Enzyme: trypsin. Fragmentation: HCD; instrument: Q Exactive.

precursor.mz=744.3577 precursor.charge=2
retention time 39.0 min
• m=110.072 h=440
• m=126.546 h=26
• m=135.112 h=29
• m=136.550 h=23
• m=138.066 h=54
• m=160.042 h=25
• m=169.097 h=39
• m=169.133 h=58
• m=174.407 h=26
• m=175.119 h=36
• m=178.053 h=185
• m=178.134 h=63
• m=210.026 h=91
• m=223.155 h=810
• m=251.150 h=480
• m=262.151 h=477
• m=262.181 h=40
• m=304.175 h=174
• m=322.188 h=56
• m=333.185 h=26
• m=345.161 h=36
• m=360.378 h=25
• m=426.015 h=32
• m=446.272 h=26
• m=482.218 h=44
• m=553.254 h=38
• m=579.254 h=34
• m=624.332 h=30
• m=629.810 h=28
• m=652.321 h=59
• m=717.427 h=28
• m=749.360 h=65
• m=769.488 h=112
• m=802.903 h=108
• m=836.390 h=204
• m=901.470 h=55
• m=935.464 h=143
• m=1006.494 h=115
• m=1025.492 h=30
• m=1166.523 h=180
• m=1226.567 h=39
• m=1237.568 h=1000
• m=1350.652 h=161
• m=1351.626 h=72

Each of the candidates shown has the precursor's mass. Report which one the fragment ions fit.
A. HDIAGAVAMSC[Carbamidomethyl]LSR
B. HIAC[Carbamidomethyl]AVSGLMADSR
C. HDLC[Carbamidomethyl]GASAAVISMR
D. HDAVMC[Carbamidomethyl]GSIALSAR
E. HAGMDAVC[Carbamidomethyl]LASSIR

B, namely HIAC[Carbamidomethyl]AVSGLMADSR. How many b and y ions match? 4 for A, 16 for B, 2 for C, 5 for D and 2 for E.

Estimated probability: 99%
Peak identities:
  175.119 y1
  262.151 y2
  579.254 y5
  749.360 y7
  836.390 y8
  935.464 y9
  1006.494 y10
  1166.523 y11
  1237.568 y12
  1350.652 y13
  251.150 b2
  322.188 b3
  482.218 b4
  553.254 b5
  652.321 b6
  1226.567 b12
  304.175 b3-H2O
  223.155 a2
  624.332 a6
  345.161 internal IAC[Carbamidomethyl]
  110.072 immonium H